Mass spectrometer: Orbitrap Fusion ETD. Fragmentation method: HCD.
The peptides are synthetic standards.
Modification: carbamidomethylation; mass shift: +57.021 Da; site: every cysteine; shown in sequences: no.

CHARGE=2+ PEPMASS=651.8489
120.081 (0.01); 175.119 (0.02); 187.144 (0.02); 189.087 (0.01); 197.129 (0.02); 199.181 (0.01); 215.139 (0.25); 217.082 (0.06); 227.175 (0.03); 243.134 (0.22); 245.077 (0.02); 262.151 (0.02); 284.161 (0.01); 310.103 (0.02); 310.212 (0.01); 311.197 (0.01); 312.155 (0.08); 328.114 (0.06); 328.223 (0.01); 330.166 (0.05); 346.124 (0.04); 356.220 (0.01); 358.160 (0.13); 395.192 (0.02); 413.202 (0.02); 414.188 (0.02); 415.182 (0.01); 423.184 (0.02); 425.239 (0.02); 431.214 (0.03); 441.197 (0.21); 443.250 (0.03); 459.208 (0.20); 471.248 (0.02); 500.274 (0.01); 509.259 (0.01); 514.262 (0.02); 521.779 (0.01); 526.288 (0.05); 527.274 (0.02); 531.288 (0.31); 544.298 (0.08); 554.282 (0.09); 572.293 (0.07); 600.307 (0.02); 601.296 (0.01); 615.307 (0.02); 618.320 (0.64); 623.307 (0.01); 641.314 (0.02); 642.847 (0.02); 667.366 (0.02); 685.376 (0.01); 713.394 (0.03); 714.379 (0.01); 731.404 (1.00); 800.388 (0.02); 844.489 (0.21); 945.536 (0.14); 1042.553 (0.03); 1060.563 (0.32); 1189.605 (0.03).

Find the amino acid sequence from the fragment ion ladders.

The precursor m/z of 651.8489 at charge 2+ translates to a neutral mass of 1301.683 Da.

Series: y; read from: C-terminus; start: water plus a proton (19.018):
y1 175.119: +156.101 = R
y2 262.151: +87.032 = S
y? 531.288: +269.137 = a gap, left open
y? 618.320: +87.032 = S
y? 731.404: +113.084 = L/I
y? 844.489: +113.085 = L/I
y? 945.536: +101.047 = T
y? 1060.563: +115.027 = D
y? 1189.605: +129.042 = E
Last y ion to MH+: 113.09 = L/I

The b ions, taken from the N-terminus, build up from a proton (1.007):
b2 243.134: +242.127 = a gap that could be E + L/I, or K + N
b3 358.160: +115.026 = D
b4 459.208: +101.048 = T
b5 572.293: +113.085 = L/I
b6 685.376: +113.083 = L/I

From these steps alone: LEDTLLS[gap 269.137]SR. Leu and Ile weigh the same, so both are written L.

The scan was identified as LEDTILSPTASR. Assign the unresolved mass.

- PTA: calculated 269.138, observed 269.137
The peptide's calculated mass is 1301.683 Da.

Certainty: 99%
Fragment ions:
175.119  y(1)
262.151  y(2)
531.288  y(5)
618.320  y(6)
731.404  y(7)
844.489  y(8)
945.536  y(9)
1060.563  y(10)
1189.605  y(11)
243.134  b(2)
358.160  b(3)
459.208  b(4)
572.293  b(5)
685.376  b(6)
514.262  y(5)-NH3
600.307  y(6)-H2O
601.296  y(6)-NH3
713.394  y(7)-H2O
714.379  y(7)-NH3
1042.553  y(10)-H2O
521.779  y(10)-H2O 2+
441.197  b(4)-H2O
554.282  b(5)-H2O
667.366  b(6)-H2O
215.139  a(2)
330.166  a(3)
431.214  a(4)
544.298  a(5)
642.847  precursor-H2O 2+
189.087  int(DT-CO)
199.181  int(IL-CO)
217.082  int(DT)
227.175  int(IL)
245.077  int(ED)
310.212  int(TIL-H2O)
328.114  int(EDT-H2O)
328.223  int(TIL)
346.124  int(EDT)
443.250  int(DTIL)